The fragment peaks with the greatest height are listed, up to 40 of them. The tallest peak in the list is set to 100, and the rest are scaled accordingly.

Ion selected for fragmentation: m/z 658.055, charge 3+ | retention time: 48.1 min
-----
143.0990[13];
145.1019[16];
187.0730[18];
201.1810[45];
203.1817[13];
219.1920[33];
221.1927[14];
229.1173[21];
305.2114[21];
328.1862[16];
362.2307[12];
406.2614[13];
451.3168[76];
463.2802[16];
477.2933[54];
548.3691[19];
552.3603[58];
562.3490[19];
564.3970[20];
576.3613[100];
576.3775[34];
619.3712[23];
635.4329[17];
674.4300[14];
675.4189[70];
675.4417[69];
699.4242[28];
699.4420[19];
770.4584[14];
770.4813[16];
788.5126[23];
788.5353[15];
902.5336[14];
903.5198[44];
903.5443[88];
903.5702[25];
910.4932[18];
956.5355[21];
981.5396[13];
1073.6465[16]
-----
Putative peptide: [iTRAQ8plex]-TAVVIDLGEAFTK[iTRAQ8plex]
Posterior probability: 0.99
Modified residues: an iTRAQ 8-plex tag on the N-terminus and an iTRAQ 8-plex tag on K13
Monoisotopic mass: 1971.1502 Da
Share of listed intensity explained: 55%
Source protein: Actin-related protein 10 (Actr10, Q9QZB7)
Taxon: Mus musculus
Observed mass: 1971.143 Da
Order not shown by the fragments: none
Annotated peaks: [(187.0730, "internal-GE"), (229.1173, "internal-ID"), (305.2114, "cleaved tag"), (328.1862, "internal-VID"), (406.2614, "b1"), (451.3168, "y1"), (477.2933, "b2"), (548.3691, "a3"), (552.3603, "y2"), (576.3613, "b3"), (675.4417, "b4"), (699.4420, "y3"), (770.4813, "y4"), (788.5126, "b5"), (903.5443, "b6"), (956.5355, "y6"), (1073.6465, "b8")]

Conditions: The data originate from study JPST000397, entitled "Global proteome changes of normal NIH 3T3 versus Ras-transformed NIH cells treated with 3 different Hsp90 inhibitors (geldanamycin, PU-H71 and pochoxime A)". Sample source (organism): Mus musculus. Experimental condition: material: cultured fibroblast cells; time: 24 h treatment; medium: DMEM with 10% fetal bovine serum; mixed in run: normal NIH-3T3 and Ras-transformed NIH-3T3 cells treated with vehicle (DMSO), geldanamycin, PU-H71 or pochoxime A. Proteolysis: trypsin. Data were collected on TripleTOF 5600.